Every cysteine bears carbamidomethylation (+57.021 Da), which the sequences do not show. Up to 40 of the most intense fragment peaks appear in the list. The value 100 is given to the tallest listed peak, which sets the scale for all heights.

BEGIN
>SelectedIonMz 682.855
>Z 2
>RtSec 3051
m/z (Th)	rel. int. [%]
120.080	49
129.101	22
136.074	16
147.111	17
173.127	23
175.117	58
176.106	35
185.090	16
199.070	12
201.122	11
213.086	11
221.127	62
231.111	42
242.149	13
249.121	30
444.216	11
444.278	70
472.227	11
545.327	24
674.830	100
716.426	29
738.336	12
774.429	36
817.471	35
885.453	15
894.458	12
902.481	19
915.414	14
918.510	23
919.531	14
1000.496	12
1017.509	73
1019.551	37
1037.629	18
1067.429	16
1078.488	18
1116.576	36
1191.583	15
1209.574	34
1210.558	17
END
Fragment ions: 147.11 (y1), 444.28 (y4), 545.33 (y5), 774.43 (y7), 902.48 (y8), 1017.51 (y9), 1116.58 (y10), 249.12 (b2), 129.10 (y1-H2O), 885.45 (y8-NH3), 1000.50 (y9-NH3), 231.11 (b2-H2O), 221.13 (a2), 173.13 (int. TV-CO), 185.09 (int. PS), 201.12 (int. TV), 120.08 (imm. F)
Putative IDs:
  FTVDQTQTPSLK (99%)
PTMs: none | Elemental formula: C60H97N15O21 | Share of listed intensity explained: 50% | Bonds covered: 7 of 11 | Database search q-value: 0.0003 | From protein: CLIP-associating protein 2 (CLASP2, O75122) | Position in protein: 780-791 | Taxon: Homo sapiens | Order not fixed by the main ion series: F1-T2, T6-Q7, P9-L11
Likely interfering peptide: RWEEVQSYIR, 2+, precursor 683.35. Ions: 175.12 (y1), 472.23 (b3), 894.46 (y7), 1078.49 (b8), 1209.57 (y9)

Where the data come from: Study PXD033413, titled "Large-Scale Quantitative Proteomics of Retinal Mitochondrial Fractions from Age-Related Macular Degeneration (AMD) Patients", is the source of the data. The sample was sourced from Homo sapiens. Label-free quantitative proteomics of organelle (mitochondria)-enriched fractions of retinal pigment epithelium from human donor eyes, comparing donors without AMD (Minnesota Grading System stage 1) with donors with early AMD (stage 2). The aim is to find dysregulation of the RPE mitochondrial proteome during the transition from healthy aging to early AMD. Enzyme used for proteolysis: trypsin. The instrument was Orbitrap Fusion Lumos.